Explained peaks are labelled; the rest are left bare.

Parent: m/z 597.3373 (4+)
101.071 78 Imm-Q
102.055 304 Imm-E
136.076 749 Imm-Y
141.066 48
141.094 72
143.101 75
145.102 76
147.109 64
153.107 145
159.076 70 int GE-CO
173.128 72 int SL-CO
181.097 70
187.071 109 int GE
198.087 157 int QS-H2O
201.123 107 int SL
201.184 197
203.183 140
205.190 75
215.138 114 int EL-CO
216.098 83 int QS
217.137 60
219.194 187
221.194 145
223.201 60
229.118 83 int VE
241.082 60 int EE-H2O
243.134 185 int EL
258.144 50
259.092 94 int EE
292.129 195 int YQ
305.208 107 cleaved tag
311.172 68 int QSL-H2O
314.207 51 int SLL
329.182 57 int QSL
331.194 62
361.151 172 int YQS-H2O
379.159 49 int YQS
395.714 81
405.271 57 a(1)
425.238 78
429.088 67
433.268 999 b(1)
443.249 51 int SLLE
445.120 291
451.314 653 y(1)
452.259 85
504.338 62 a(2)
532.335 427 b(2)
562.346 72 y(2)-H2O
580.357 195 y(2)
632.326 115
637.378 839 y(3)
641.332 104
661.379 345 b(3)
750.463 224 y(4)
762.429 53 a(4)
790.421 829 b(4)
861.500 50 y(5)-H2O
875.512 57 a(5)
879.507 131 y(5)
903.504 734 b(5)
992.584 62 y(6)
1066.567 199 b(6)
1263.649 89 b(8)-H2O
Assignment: [iTRAQ8plex]-QVEELYQSLLELGEK[iTRAQ8plex] (prob. 99%)
Modifications: an iTRAQ 8-plex tag on the N-terminus and an iTRAQ 8-plex tag on K15
Precursor mass error: -2.2 ppm
Backbone bonds with an ion: 12 of 14
Neutral mass: 2385.320 Da
Order taken from the database: Q7-L9

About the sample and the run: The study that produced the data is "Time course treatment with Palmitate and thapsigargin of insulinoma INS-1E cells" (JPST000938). The analysed material came from Rattus rattus. Recorded for this sample: material: INS-1E insulinoma cells; strain: INS-1E. For digestion, trypsin was used. Spectra were recorded on LTQ Orbitrap Velos using HCD fragmentation.